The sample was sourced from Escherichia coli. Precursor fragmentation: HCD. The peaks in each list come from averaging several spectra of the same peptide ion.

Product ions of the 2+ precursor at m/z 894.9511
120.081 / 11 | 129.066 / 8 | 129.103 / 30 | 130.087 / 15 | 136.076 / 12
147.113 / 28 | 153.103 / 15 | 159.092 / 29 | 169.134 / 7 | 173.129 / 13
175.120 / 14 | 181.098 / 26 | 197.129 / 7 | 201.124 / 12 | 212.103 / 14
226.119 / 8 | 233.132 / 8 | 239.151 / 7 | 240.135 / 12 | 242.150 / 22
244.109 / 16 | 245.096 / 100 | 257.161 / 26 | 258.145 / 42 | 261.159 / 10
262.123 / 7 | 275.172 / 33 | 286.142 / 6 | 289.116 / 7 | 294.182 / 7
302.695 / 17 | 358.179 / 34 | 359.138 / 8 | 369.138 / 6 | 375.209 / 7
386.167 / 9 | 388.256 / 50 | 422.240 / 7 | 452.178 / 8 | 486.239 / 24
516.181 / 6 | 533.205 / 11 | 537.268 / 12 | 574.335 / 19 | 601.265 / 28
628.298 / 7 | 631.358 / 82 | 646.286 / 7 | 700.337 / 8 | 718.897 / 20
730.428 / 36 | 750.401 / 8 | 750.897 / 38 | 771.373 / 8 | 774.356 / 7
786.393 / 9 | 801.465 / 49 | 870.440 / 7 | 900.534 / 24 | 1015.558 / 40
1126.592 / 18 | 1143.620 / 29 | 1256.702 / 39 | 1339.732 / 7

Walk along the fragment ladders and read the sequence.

Precursor: m/z 894.9511; charge: 2+; neutral mass: 1787.888 Da.

The y ladder begins at 19.018 (water plus a proton) and is read from the C-terminus:
y1 147.113: +128.095 = K
y2 275.172: +128.059 = Q
y3 388.256: +113.084 = L/I
y4 574.335: +186.079 = W
y5 631.358: +57.023 = G
y6 730.428: +99.070 = V
y7 801.465: +71.037 = A
y8 900.534: +99.069 = V
y9 1015.558: +115.024 = D
y10 1143.620: +128.062 = Q
y11 1256.702: +113.082 = L/I
Delta (MH+ - last y): 532.19 = a gap, left open

From a start of one proton (1.007), the b ions read from the N-terminal end:
b(n) 289.116: +288.109 = a gap, left open
b(n) 386.167: +97.051 = P
b(n) 533.205: +147.038 = M(+15.99)
b(n) 646.286: +113.081 = L/I
b(n) 774.356: +128.070 = Q

From these steps alone: {288.109}PM(+15.99)LQDVAVGWLQK. Read L as L or I.

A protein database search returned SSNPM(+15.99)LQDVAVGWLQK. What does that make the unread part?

SSN accounts for the 288.109 gap (calc. 288.107).
Its calculated mass is 1787.888 Da, and the precursor gives 1787.888.

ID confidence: 0.99
Fragment annotation: 147.113: y1, 275.172: y2, 388.256: y3, 574.335: y4, 631.358: y5, 730.428: y6, 801.465: y7, 900.534: y8, 1015.558: y9, 1143.620: y10, 1256.702: y11, 750.897: y13++, 289.116: b3, 386.167: b4, 533.205: b5, 646.286: b6, 774.356: b7, 129.103: y1-H2O, 130.087: y1-NH3, 257.161: y2-H2O, 258.145: y2-NH3, 1126.592: y10-NH3, 1339.732: y12-CH4SO, 718.897: y13-CH4SO++, 369.138: b4-NH3, 516.181: b5-NH3, 358.179: a4, 212.103: internal NP, 242.150: internal LQ, 244.109: internal GW, 245.096: internal PM(+15.99), 286.142: internal DVA, 359.138: internal NPM(+15.99), 486.239: internal PM(+15.99)LQ, 601.265: internal PM(+15.99)LQD, 700.337: internal PM(+15.99)LQDV, 159.092: imm(W)